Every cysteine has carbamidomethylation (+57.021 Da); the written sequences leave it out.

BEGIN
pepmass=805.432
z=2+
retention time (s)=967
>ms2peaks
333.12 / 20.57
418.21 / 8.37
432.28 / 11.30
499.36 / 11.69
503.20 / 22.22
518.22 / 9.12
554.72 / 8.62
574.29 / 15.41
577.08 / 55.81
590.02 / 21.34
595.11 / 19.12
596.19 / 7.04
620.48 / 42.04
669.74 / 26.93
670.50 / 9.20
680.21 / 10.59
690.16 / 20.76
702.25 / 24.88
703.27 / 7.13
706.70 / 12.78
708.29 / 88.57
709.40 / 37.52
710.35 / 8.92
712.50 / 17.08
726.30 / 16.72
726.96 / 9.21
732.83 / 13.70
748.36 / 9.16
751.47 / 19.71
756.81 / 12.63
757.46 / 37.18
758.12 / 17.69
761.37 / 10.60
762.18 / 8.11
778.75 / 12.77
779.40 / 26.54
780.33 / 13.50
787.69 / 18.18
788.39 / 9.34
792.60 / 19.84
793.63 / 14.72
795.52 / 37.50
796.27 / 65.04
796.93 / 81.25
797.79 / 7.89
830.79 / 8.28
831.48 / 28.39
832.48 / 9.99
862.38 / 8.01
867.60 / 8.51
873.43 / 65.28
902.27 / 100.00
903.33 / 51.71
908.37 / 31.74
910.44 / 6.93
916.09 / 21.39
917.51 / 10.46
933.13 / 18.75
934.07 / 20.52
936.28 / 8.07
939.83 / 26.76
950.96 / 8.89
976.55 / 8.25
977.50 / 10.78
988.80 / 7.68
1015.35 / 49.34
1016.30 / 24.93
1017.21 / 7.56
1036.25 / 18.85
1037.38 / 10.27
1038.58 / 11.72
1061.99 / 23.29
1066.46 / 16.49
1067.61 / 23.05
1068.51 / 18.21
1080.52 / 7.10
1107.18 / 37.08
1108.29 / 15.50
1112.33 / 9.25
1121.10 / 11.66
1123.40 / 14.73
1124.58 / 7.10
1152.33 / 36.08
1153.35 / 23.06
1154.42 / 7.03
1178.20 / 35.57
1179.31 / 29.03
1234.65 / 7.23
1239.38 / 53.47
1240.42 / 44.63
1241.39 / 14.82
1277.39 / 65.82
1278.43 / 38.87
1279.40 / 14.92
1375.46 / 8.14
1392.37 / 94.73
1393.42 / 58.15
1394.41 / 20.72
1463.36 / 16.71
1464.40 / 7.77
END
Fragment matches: {"y3": 333.12, "y5": 503.20, "y7": 702.25, "y9": 902.27, "y10": 1015.35, "y11": 1152.33, "y12": 1239.38, "y12(2+)": 620.48, "y13(2+)": 669.74, "y14(2+)": 726.30, "b6": 595.11, "b7": 708.29, "b8": 779.40, "b9": 908.37, "b10": 1036.25, "b11": 1107.18, "b12": 1178.20, "b13": 1277.39, "b14": 1392.37, "b15": 1463.36, "b7-H2O": 690.16, "b14-NH3": 1375.46, "a7": 680.21, "b6-H2O or y11(2+)": 577.08, "prec-H2O(2+)": 796.27, "b6+i": 596.19, "y7+i": 703.27, "b7+i": 709.40, "b8+i": 780.33, "y9+i": 903.33, "y10+i": 1016.30, "b10+i": 1037.38, "b11+i": 1108.29, "y11+i": 1153.35, "b12+i": 1179.31, "y12+i": 1240.42, "b13+i": 1278.43, "b14+i": 1393.42, "b15+i": 1464.40}
Matches:
#1 ASLVSHLAEQAAVDAK: secure, 99%
Calculated mass: 1608.8471 Da | Backbone bonds with an ion: 14 of 15 | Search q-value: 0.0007 | Residues the ladder does not order: A1-S2

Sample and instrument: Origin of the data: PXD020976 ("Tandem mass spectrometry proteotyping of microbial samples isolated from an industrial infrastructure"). Cell pellets lysed in LDS buffer with bead-beating, short SDS-PAGE migration, in-gel trypsin digestion, nanoLC C18 gradient, LTQ-Orbitrap XL MS/MS. The proteins underwent trypsin digestion. Fragments were measured at unit resolution, so match them within 0.5 m/z.